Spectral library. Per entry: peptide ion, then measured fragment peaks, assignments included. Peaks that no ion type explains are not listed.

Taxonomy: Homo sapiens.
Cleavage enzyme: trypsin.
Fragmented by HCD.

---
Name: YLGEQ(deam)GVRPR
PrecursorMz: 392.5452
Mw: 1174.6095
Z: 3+
mass_to_charge: [112.088, 136.076, 159.077, 171.113, 175.120, 187.072, 249.161, 254.162, 255.145, 272.173, 277.157, 292.686, 316.114, 357.207, 411.247, 421.730, 441.235, 450.240, 506.782, 510.320, 567.338, 584.363, 696.381, 713.409, 882.441]
height: [1.8, 89.5, 8.9, 1.6, 7.0, 12.3, 45.2, 1.9, 3.0, 17.3, 2.6, 22.8, 1.4, 26.4, 7.2, 3.6, 2.9, 100.0, 37.5, 2.5, 11.6, 3.3, 9.8, 2.0, 2.1]
ann: ["R-17 immonium", "Y immonium", "internal GE-28", "internal LG", "y1", "internal GE", "a2", "y2-18", "y2-17", "y2", "b2", "y5(2+)", "internal GEQ(deam)", "y6(2+)", "y3-17", "y7(2+)", "y8-18(2+)", "y8(2+)", "y9(2+)", "y4-17", "y5-17", "y5", "y6-17", "y6", "y8-17"]
Conf.: near certain, 99%

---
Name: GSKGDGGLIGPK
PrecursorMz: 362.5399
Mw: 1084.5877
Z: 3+
mass_to_charge: [127.088, 129.103, 130.087, 147.114, 155.083, 207.640, 226.157, 244.167, 283.179, 301.189, 414.273, 445.207, 484.217, 502.226, 527.359, 541.241, 559.251, 644.339, 654.324, 672.335]
height: [10.0, 17.3, 4.7, 9.8, 11.0, 9.4, 9.0, 30.0, 3.3, 100.0, 67.3, 4.1, 3.4, 6.7, 6.7, 20.4, 34.3, 4.8, 11.6, 22.0]
ann: ["internal GP-28", "y1-18", "y1-17", "y1", "internal GP", "y4(2+)", "y2-18", "y2", "y3-18", "y3", "y4", "b5", "b6-18", "b6", "y5", "b7-18", "b7", "a8", "b8-18", "b8"]
Conf.: near certain, 99%